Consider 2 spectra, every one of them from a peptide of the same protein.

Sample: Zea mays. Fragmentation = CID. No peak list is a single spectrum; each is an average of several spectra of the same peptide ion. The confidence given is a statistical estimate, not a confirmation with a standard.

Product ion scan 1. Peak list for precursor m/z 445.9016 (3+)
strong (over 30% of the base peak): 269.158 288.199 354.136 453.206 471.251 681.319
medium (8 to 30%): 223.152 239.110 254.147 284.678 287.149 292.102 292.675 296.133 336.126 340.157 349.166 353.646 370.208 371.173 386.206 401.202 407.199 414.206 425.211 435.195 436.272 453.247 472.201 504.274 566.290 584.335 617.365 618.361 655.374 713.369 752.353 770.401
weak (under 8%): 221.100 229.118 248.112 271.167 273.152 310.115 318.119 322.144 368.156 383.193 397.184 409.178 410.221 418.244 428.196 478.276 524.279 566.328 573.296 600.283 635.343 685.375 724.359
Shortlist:
  HTDVIDAITTHL | 99%
Assigned peaks:
269.158  y2+
370.208  y3+
471.251  y4+
584.335  y5+
292.675  y5++
655.374  y6+
770.401  y7+
239.110  b2+
354.136  b3+
453.206  b4+
566.290  b5+
681.319  b6+
752.353  b7+
453.247  y4-H2O+
566.328  y5-H2O+
221.100  b2-H2O+
336.126  b3-H2O+
435.195  b4-H2O+
425.211  a4+
724.359  a7+
229.118  internal ID
322.144  internal TTH-H2O
340.157  internal TTH
401.202  internal DAIT

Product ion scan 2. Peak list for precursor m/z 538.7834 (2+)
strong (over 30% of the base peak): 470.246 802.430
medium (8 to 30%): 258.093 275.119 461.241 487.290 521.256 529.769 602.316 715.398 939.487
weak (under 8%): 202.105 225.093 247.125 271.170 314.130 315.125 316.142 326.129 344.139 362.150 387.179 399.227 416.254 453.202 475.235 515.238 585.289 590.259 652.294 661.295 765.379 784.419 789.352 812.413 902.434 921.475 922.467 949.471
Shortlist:
  HHSIDAQLR | 99%
Assigned peaks:
416.254  y3+
487.290  y4+
602.316  y5+
715.398  y6+
802.430  y7+
939.487  y8+
470.246  y8++
275.119  b2+
362.150  b3+
475.235  b4+
590.259  b5+
661.295  b6+
789.352  b7+
902.434  b8+
271.170  y2-NH3+
399.227  y3-NH3+
585.289  y5-NH3+
784.419  y7-H2O+
921.475  y8-H2O+
922.467  y8-NH3+
461.241  y8-H2O++
344.139  b3-H2O+
247.125  a2+
529.769  parent-H2O++
225.093  internal HS
315.125  internal DAQ
316.142  internal SID
387.179  internal SIDA
453.202  internal HSID

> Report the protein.
Phosphoenolpyruvate carboxylase 1 (PEP1, P04711).

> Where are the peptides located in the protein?
HHSIDAQLR (13-21), HTDVIDAITTHL (462-473).

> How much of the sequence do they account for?
21 of its 970 residues (2%).